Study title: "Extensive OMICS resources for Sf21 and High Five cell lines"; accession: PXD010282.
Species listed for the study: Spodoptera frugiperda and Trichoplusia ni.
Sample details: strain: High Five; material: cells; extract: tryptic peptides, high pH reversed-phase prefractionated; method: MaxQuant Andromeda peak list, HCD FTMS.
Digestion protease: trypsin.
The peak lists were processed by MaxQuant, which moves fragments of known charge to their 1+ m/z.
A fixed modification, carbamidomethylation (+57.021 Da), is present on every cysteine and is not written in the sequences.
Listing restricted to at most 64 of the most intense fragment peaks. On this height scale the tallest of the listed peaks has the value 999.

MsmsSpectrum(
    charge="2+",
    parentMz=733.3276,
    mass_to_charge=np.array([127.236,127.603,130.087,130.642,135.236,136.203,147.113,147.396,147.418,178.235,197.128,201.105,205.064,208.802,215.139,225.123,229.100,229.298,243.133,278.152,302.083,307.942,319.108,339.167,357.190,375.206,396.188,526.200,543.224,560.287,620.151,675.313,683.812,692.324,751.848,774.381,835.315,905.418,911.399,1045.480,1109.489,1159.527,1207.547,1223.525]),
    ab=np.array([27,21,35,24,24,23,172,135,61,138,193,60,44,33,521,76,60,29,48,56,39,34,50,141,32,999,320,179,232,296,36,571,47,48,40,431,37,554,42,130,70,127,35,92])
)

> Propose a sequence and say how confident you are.
ELNGM(+15.99)MVDGQPMK, probability 99%

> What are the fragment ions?
147.11 = y_1; 278.15 = y_2; 375.21 = y_3; 560.29 = y_5; 675.31 = y_6; 774.38 = y_7; 905.42 = y_8; 1109.49 = y_10; 1223.53 = y_11; 243.13 = b_2; 130.09 = y_1-NH3; 1045.48 = y_10-CH4SO; 1159.53 = y_11-CH4SO; 225.12 = b_2-H2O; 339.17 = b_3-H2O; 396.19 = b_4-H2O; 543.22 = b_5-H2O; 215.14 = a_2; 201.11 = internal-PM-CO; 205.06 = internal-GM(+15.99); 229.10 = internal-PM; 319.11 = internal-NGM(+15.99)

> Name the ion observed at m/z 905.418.
m/z 905.418: y_8, the last 8 residues (MVDGQPMK), charge 1+.

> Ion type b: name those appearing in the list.
b2.